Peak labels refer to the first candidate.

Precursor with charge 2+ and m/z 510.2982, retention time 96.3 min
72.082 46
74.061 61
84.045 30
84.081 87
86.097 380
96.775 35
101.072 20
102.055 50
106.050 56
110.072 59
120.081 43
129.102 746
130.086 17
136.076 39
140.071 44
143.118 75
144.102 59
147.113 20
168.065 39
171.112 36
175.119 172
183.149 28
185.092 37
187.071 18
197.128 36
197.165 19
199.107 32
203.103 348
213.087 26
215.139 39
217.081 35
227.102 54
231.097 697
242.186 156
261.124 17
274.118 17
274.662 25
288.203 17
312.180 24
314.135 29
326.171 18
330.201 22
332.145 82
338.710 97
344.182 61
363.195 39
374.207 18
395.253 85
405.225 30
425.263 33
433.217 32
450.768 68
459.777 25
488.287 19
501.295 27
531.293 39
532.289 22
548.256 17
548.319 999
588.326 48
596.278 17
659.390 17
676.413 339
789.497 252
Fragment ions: {"a1": 74.061, "E-H2O immonium": 84.045, "K-NH3 immonium": 84.081, "L/I immonium": 86.097, "E immonium": 102.055, "Y immonium": 136.076, "y1": 175.119, "a2": 203.103, "b2-H2O": 213.087, "b2": 231.097, "int(IK)": 242.186, "int(PY)": 261.124, "y4++": 274.662, "y2": 288.203, "b3-H2O": 326.171, "y5-NH3++": 330.201, "y5++": 338.710, "b3": 344.182, "int(PYL)": 374.207, "y6++": 395.253, "y7-H2O++": 450.768, "y7++": 459.777, "p-H2O++": 501.295, "y4-NH3": 531.293, "y4-NH3 isotope": 532.289, "y4": 548.319, "y5-NH3": 659.390, "y5": 676.413, "y6": 789.497}
Hits:
  TEIKPYLR: confident, 99%
Mods: none
Precursor error: +0.7 ppm
Bonds covered: 6 of 7
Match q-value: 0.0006
Observed mass: 1018.582 Da

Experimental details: Digestion of the proteins employed trypsin. How were the spectra acquired? On Q Exactive, using HCD.